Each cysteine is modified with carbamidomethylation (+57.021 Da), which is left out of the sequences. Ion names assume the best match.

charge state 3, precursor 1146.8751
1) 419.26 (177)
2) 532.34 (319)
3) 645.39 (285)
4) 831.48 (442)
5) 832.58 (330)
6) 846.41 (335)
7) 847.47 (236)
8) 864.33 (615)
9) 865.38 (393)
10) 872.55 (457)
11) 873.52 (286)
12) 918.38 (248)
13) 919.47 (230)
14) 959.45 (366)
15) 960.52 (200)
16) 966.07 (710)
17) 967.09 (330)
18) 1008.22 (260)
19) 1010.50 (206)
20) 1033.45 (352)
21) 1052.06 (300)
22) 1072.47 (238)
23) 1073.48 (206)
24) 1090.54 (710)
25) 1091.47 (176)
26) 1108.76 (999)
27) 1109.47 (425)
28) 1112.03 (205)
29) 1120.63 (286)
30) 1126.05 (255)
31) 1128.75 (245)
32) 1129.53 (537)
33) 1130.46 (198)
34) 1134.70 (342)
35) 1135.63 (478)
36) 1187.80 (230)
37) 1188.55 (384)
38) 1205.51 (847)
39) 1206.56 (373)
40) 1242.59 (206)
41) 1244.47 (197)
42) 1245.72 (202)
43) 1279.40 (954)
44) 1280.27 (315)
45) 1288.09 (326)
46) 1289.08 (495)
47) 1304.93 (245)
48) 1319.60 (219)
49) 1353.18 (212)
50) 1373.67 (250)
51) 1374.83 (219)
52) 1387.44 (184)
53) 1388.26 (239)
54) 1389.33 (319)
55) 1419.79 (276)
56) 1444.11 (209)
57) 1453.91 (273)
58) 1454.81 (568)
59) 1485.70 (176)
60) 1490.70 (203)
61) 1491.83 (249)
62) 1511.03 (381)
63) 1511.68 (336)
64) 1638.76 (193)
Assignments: 419.26: y4; 532.34: y5; 645.39: y6; 918.38: y8; 1033.45: y9; 1090.54: y10; 1205.51: y11; 1419.79: y13; 1490.70: y14; 1288.09: y27 2+; 864.33: b8; 1010.50: b22 2+; 1304.93: b28 2+; 1453.91: b30 2+; 1511.03: b31 2+; 1072.47: y10-H2O; 966.07: b21-H2O 2+; 1052.06: b23-H2O 2+; 831.48: y7 or b18 2+; 1444.11: y30-NH3 2+ or y30-H2O 2+; 865.38: b8 M+1; 1091.47: y10 M+1; 1206.56: y11 M+1
Call: VGCFALSEPGNGSDAGAASTVATLDGDSWILNGTK [high]
Monoisotopic mass: 3437.6045 Da
Bond coverage: 11 of 34
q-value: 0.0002
Observed mass: 3437.603 Da

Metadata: Material from Magallana gigas was analysed. The sample: material: gill mitochondria; extract: phosphoprotein-enriched mitochondrial proteins. Protease: trypsin. The fragment scans are low resolution (about ±0.5 m/z).